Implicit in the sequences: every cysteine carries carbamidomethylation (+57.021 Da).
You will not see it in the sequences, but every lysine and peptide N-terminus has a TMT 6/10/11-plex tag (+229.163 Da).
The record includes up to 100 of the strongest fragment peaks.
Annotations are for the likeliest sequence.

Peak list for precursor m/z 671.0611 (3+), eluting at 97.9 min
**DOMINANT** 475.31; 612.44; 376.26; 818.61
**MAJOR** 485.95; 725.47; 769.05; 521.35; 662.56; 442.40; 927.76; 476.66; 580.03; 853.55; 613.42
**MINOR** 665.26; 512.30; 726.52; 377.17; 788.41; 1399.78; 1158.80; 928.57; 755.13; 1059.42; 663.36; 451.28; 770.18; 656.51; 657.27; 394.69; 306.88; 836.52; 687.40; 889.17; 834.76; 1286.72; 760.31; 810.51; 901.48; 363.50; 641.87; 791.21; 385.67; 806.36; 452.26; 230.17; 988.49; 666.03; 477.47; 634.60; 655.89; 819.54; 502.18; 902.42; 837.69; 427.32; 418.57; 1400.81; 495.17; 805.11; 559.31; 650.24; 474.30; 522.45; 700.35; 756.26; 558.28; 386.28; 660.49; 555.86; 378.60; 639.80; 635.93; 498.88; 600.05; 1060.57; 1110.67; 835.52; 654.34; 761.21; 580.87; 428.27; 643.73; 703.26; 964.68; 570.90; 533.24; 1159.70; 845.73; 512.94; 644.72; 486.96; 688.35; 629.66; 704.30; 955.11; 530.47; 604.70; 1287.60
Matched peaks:
ion	m/z
y(3)++	306.88
y(1)	376.26
y(1) M+1	377.17
y(5)++	427.32
b(7)-H2O++ or y(10)+++	442.40
b(7)++	451.28
a(3)	474.30
y(2)	475.31
b(8)-H2O++	485.95
b(3)	502.18
y(7)++	512.30
b(9)-H2O++	521.35
b(9)++	530.47
y(8)++	555.86
b(4)	559.31
b(10)-H2O++	570.90
b(10)++	580.03
y(3)	612.44
y(3) M+1	613.42
precursor-H2O+++	665.26
b(5)	687.40
b(5) M+1	688.35
b(12)++	700.35
y(4)	725.47
y(4) M+1	726.52
b(13)++	769.05
b(6)	788.41
y(13)++	791.21
b(14)++	818.61
y(14)++	834.76
y(5)-NH3	836.52
y(5)-NH3 M+1	837.69
y(5)	853.55
b(7)	901.48
b(7) M+1	902.42
b(8)	988.49
b(9)	1059.42
b(9) M+1	1060.57
y(8)	1110.67
b(11)	1286.72
b(11) M+1	1287.60
b(12)	1399.78
b(12) M+1	1400.81
Possible peptides:
* NSAGQTLSAVQLHVK 0.99
Chemical formula: C82[13C]8H153N23[15N]2O26
Theoretical neutral mass: 2010.1628 Da
Precursor error: -0.6 ppm
Matched intensity: 63%
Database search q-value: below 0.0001
Source protein: Obscurin-like protein 1 (OBSL1, O75147)
Neutral mass: 2010.161 Da
Residues the ladder does not order: none

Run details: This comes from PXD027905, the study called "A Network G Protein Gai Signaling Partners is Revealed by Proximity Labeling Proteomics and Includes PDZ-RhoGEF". Species: Homo sapiens. Proteolytic enzyme: trypsin. The instrument in this experiment was Orbitrap Fusion; ions were fragmented by CID. Expect fragment mass errors of up to 0.5 m/z.